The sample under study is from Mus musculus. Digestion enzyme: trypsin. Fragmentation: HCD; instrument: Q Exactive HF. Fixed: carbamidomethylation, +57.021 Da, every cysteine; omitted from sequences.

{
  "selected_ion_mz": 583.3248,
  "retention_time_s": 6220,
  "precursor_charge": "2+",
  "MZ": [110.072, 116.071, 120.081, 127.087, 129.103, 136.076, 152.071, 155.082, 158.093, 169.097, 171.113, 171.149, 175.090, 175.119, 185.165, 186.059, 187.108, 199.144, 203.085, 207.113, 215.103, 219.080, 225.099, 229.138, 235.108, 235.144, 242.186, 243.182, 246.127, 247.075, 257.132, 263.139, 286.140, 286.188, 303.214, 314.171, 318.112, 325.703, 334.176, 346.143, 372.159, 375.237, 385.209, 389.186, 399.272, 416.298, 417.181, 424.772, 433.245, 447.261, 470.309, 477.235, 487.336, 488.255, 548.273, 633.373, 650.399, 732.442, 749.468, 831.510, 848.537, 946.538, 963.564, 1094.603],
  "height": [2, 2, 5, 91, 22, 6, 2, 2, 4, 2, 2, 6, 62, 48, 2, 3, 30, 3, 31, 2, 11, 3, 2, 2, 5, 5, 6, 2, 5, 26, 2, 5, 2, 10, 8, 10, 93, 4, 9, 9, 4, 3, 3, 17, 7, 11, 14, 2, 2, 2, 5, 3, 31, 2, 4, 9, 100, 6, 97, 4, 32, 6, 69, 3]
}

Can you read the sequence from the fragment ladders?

Precursor m/z = 583.3248, charge = 2+, neutral mass = 1164.635 Da.

Beginning at water plus a proton (19.018), read the y ions from the C-terminus:
y1 175.119: +156.101 = R
y2 303.214: +128.095 = K
y3 416.298: +113.084 = L/I
y4 487.336: +71.038 = A
y5 650.399: +163.063 = Y
y6 749.468: +99.069 = V
y7 848.537: +99.069 = V
y8 963.564: +115.027 = D
y9 1094.603: +131.039 = M
From the end of the y ladder to the whole peptide (MH+): 71.04 = A

b series, N-terminal end first, starting from the mass of a proton (1.007):
b2 203.085: +202.078 = a gap that could be A + M, or D + S, or T + T
b3 318.112: +115.027 = D
b4 417.181: +99.069 = V

The spectrum is assigned to AMDVVYALKR, calculated mass 1164.633 Da. These steps cannot tell L from I.

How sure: 99%
Peak labels: 175.119 y1 | 303.214 y2 | 416.298 y3 | 487.336 y4 | 650.399 y5 | 325.703 y5^2+ | 749.468 y6 | 375.237 y6^2+ | 848.537 y7 | 424.772 y7^2+ | 963.564 y8 | 1094.603 y9 | 203.085 b2 | 318.112 b3 | 417.181 b4 | 158.093 y1-NH3 | 286.188 y2-NH3 | 399.272 y3-NH3 | 470.309 y4-NH3 | 633.373 y5-NH3 | 732.442 y6-NH3 | 831.510 y7-NH3 | 946.538 y8-NH3 | 175.090 a2 | 389.186 a4 | 171.149 int VV-CO | 187.108 int DV-CO | 199.144 int VV | 207.113 int YA-CO | 215.103 int DV | 219.080 int MD-CO | 235.108 int YA | 235.144 int VY-CO | 242.186 int LK | 247.075 int MD | 263.139 int VY | 314.171 int DVV | 334.176 int VYA | 346.143 int MDV | 433.245 int VVYA | 447.261 int VYAL | 477.235 int DVVY | 136.076 immonium Y